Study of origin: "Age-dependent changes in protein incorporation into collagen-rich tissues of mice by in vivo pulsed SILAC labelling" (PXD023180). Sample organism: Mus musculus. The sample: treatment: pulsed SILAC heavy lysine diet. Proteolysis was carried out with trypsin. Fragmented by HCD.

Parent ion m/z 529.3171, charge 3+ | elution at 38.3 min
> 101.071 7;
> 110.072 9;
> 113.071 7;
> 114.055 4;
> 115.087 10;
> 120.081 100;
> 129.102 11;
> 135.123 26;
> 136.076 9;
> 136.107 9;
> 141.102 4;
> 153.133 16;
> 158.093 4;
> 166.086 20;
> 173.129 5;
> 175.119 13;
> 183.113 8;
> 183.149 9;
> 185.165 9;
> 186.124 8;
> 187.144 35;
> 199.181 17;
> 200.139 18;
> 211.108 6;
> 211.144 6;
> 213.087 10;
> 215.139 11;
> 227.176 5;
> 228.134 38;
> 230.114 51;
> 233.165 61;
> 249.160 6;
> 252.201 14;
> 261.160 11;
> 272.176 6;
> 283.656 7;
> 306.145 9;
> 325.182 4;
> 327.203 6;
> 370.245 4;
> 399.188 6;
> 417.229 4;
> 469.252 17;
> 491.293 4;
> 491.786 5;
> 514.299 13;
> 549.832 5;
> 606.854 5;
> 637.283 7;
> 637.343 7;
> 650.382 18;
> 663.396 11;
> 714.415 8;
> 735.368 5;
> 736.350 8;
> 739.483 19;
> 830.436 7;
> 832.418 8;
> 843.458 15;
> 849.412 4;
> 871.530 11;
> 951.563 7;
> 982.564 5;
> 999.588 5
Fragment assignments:
m/z 153.133: y1
m/z 252.201: y2
m/z 650.382: y6
m/z 871.530: y8
m/z 999.588: y9
m/z 549.832: y10++
m/z 606.854: y11++
m/z 663.396: y12++
m/z 261.160: b2
m/z 135.123: y1-H2O
m/z 136.107: y1-NH3
m/z 982.564: y9-NH3
m/z 491.293: y9-H2O++
m/z 491.786: y9-NH3++
m/z 233.165: a2
m/z 327.203: internal LNV
m/z 399.188: internal PTAE
m/z 101.071: Q immonium
m/z 120.081: F immonium
Likeliest peptide: FILNVQSK[+6.0201]PTAEVK[+6.0201] (0.99)
Monoisotopic mass: 1584.9278 Da; Species: Mus musculus; Neutral mass: 1584.929 Da